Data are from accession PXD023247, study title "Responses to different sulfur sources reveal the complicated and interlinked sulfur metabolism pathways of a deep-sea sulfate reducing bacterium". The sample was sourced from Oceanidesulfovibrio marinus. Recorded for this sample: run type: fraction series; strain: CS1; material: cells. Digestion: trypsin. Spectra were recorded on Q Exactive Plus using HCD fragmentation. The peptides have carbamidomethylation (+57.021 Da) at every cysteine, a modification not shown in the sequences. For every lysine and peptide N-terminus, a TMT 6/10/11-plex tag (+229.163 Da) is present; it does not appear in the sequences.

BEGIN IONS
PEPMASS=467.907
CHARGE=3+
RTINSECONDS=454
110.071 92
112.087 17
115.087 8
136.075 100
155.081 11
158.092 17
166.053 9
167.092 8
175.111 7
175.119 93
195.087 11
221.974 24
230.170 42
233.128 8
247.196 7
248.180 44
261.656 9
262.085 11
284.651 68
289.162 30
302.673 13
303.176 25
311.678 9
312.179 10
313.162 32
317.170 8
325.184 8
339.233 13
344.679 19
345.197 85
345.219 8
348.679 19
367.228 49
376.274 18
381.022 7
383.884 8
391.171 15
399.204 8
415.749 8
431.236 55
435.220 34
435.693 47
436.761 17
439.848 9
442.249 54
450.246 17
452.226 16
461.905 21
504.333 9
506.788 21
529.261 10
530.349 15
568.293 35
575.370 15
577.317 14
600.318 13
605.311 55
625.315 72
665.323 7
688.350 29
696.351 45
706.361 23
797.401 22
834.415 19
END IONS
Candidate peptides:
  DPYTAGHQQR - 0.99
Modified residues: only the fixed ones; Matched intensity: 65%; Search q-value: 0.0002; Protein: HD domain-containing protein (DQK91_10215, A0A6P1ZKZ5); Position in protein: 287-296; Species: Oceanidesulfovibrio marinus; Precursor neutral mass: 1400.699 Da; Order taken from the database: none
Peak assignments: 175.119 y1, 303.176 y2, 431.236 y3, 568.293 y4, 284.651 y4++, 625.315 y5, 313.162 y5++, 696.351 y6, 348.679 y6++, 797.401 y7, 399.204 y7++, 529.261 y9++, 345.197 b1, 442.249 b2, 605.311 b3, 706.361 b4, 834.415 b6, 158.092 y1-NH3, 688.350 b4-H2O, 577.317 a3, 461.905 parent-H2O+++, 167.092 int(GH-CO), 195.087 int(GH), 110.071 immonium H, 112.087 immonium R-NH3, 136.075 immonium Y, 230.170 cleaved tag